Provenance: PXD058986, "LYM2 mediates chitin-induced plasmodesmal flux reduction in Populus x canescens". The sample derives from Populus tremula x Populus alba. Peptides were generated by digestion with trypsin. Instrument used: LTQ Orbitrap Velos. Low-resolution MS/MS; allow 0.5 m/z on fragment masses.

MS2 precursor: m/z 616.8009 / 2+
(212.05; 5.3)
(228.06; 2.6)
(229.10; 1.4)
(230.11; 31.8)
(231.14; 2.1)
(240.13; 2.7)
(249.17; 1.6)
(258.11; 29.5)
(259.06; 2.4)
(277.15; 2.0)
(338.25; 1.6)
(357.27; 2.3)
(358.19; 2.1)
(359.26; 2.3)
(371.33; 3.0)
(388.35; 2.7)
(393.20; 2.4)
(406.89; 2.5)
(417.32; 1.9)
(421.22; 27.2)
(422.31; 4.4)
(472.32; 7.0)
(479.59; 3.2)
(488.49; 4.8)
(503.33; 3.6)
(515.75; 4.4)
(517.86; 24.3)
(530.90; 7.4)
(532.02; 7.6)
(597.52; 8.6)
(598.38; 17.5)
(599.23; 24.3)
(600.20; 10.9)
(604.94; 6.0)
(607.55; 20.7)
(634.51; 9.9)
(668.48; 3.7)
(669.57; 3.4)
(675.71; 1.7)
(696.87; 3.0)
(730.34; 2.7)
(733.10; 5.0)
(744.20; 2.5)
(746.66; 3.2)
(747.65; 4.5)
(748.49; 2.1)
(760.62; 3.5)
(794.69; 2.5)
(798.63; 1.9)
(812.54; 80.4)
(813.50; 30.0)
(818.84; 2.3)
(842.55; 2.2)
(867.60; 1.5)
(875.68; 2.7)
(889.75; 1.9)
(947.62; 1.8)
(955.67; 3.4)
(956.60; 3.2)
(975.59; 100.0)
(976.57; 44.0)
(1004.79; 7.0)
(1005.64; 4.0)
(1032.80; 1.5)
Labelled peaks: 230.11 -> a2; 240.13 -> b2-H2O; 258.11 -> b2; 338.25 -> y2; 393.20 -> a3; 406.89 -> y6²⁺; 421.22 -> b3; 422.31 -> b3 isotope; 607.55 -> prec-H2O²⁺; 730.34 -> b6-H2O; 812.54 -> y6; 813.50 -> y6 isotope; 975.59 -> y7; 976.57 -> y7 isotope
Proposed peptide: (cam)-SIYPETFYR (50%); or something else (50%)